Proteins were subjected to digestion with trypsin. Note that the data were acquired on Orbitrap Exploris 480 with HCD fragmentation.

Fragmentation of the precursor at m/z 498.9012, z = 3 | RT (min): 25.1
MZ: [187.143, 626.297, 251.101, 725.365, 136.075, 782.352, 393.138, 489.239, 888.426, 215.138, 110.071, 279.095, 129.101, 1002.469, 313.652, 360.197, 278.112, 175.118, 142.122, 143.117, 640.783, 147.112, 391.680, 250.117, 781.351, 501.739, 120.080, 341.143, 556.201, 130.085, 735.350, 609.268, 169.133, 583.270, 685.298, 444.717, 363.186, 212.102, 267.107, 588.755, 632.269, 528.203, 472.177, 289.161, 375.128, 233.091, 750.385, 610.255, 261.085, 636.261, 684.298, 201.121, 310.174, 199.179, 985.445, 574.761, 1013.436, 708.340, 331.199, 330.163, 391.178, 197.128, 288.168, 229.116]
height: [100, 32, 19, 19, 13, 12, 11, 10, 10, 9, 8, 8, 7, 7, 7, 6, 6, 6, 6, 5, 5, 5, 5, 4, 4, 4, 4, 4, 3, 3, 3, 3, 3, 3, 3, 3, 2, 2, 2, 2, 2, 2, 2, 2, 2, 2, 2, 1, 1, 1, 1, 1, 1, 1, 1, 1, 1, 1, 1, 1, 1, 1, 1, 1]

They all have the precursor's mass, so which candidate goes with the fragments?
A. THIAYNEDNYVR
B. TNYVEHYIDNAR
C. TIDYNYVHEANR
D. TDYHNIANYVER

C. In terms of matched b and y ions, the counts are 1 for A, 4 for B, 16 for C and 1 for D.

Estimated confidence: confident, 99%
Labelled peaks:
| m/z | ion |
|---|---|
| 110.071 | H immonium |
| 136.075 | Y immonium |
| 175.118 | y1 |
| 187.143 | a2 |
| 197.128 | b2-H2O |
| 201.121 | int. ID-CO |
| 215.138 | b2 |
| 229.116 | int. ID |
| 250.117 | int. YN-CO |
| 251.101 | int. DY-CO |
| 267.107 | int. HE |
| 278.112 | int. YN |
| 279.095 | int. DY |
| 289.161 | y2 |
| 313.652 | y5++ |
| 330.163 | b3 |
| 360.197 | y3 |
| 363.186 | y6++ |
| 393.138 | int. DYN |
| 444.717 | y7++ |
| 489.239 | y4 |
| 501.739 | y8++ |
| 556.201 | int. DYNY |
| 574.761 | y9-NH3++ |
| 583.270 | y9++ |
| 609.268 | y5-NH3 |
| 626.297 | y5 |
| 632.269 | y10-NH3++ |
| 640.783 | y10++ |
| 708.340 | y6-NH3 |
| 725.365 | y6 |
| 888.426 | y7 |
| 985.445 | y8-NH3 |
| 1002.469 | y8 |